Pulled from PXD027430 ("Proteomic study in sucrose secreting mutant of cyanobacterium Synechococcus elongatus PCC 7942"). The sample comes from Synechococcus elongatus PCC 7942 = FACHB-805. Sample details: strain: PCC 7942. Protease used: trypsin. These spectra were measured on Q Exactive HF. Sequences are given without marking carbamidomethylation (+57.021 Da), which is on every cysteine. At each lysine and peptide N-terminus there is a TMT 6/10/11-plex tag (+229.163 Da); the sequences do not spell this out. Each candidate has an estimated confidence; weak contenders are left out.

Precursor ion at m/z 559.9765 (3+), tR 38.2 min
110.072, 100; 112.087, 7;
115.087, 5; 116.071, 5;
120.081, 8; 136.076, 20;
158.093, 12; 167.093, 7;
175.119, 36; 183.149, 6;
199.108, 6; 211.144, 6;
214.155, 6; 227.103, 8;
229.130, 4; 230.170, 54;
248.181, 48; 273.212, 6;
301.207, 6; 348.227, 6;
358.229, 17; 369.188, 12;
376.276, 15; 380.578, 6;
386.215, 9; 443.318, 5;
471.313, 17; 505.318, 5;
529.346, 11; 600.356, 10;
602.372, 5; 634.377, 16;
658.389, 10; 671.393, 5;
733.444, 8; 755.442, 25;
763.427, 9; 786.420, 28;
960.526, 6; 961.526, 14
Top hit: QIEADHPELQLR
Confidence in the match: very high
Formula: C70[13C]4H121N20[15N]O23
Theoretical neutral mass: 1676.9049 Da
Matched intensity: 60%
Cleavages seen: 9 of 11
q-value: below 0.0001
Precursor neutral mass: 1676.908 Da
Explained peaks:
175.119 y1 +R
529.346 y4 +LQL
658.389 y5 +E
755.442 y6 +P
358.229 b1 +Q
471.313 b2 +I
600.356 b3 +E
671.393 b4 +A
786.420 b5 +D
158.093 y1-NH3
443.318 a2
199.108 internal PE-CO
227.103 internal PE
110.072 imm H
112.087 imm R-NH3
230.170 cleaved tag